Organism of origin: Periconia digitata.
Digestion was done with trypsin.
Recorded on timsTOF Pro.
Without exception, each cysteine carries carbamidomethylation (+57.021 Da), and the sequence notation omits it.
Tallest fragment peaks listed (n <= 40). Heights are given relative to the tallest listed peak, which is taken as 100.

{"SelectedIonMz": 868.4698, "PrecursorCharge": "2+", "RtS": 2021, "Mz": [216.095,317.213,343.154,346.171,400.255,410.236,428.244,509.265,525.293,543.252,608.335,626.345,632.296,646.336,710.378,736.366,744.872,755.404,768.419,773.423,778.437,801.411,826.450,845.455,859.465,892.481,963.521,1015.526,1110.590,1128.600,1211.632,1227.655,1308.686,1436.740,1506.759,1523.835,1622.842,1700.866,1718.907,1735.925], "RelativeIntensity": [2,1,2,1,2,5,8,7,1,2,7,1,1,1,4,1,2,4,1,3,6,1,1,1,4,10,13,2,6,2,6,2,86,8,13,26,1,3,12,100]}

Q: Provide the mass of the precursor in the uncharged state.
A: With 1.00728 as the proton mass, (m/z − 1.00728) × 2 = 1734.925 Da.

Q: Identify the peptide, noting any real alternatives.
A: LVSQPTFANGLVGGFTK [99%]

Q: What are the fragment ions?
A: {"509.265": "y5", "608.335": "y6", "778.437": "y8", "892.481": "y9", "963.521": "y10", "1110.590": "y11", "1211.632": "y12", "1308.686": "y13", "1436.740": "y14", "1622.842": "y16", "428.244": "b4", "525.293": "b5", "626.345": "b6", "773.423": "b7", "1015.526": "b10", "1128.600": "b11", "1227.655": "b12", "646.336": "y13-NH3²⁺", "1506.759": "y15-NH3", "410.236": "b4-H2O", "755.404": "b7-H2O", "826.450": "b8-H2O", "400.255": "a4", "859.465": "prec-H2O²⁺", "1735.925": "prec", "216.095": "int(SQ)", "346.171": "int(PTF)"}

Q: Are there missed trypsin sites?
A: No site was missed.

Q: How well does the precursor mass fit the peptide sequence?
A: The error is -3.1 ppm, given a calculated m/z of 868.4725.

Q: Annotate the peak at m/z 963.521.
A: The peak at m/z 963.521 is y10: the last 10 residues (ANGLVGGFTK), charge 1+.